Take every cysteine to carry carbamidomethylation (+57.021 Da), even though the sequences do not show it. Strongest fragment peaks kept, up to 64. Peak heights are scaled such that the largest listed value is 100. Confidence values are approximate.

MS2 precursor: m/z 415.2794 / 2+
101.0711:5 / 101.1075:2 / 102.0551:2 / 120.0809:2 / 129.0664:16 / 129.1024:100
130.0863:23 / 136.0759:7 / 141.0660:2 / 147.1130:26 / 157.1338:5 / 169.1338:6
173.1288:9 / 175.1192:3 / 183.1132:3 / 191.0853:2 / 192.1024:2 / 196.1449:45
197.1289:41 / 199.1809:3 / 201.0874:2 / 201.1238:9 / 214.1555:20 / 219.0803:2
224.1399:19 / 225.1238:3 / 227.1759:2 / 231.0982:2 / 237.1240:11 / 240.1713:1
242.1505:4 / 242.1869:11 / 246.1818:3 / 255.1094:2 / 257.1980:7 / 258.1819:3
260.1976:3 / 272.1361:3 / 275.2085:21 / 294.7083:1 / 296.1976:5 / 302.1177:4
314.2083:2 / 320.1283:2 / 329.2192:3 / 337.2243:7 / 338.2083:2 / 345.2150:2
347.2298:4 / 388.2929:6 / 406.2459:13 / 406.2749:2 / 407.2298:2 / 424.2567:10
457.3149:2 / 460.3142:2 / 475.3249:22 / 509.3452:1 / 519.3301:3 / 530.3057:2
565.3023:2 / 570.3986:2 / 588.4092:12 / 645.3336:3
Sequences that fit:
#1 QILSLKK [70%]
#2 QLISLKK [25%]
Neutral mass: 828.544 Da
Peak labels (top candidate):
| m/z | ion |
|---|---|
| 101.0711 | a1 |
| 101.1075 | imm K |
| 129.1024 | y1-18 |
| 130.0863 | y1-17 |
| 147.1130 | y1 |
| 214.1555 | a2 |
| 224.1399 | b2-18 |
| 225.1238 | b2-17 |
| 242.1505 | b2 |
| 257.1980 | y2-18 |
| 258.1819 | y2-17 |
| 275.2085 | y2 |
| 294.7083 | y5^2 |
| 296.1976 | internal-ILS-18 |
| 314.2083 | internal-ILS |
| 329.2192 | internal-SLK |
| 337.2243 | b3-18 |
| 338.2083 | b3-17 |
| 388.2929 | y3 |
| 406.2749 | parent-18^2 |
| 424.2567 | b4-18 |
| 457.3149 | y4-18 |
| 475.3249 | y4 |
| 570.3986 | y5-18 |
| 588.4092 | y5 |

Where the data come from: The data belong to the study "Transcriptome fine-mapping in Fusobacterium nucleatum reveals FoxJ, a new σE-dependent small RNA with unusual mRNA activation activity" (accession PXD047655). Species sampled: Fusobacterium nucleatum subsp. nucleatum ATCC 23726. Experimental condition: strain: ATCC 23726; material: cells; genome: NZ_CP028109.1. Cleaved with trypsin. Spectra were recorded on Orbitrap Fusion using HCD fragmentation.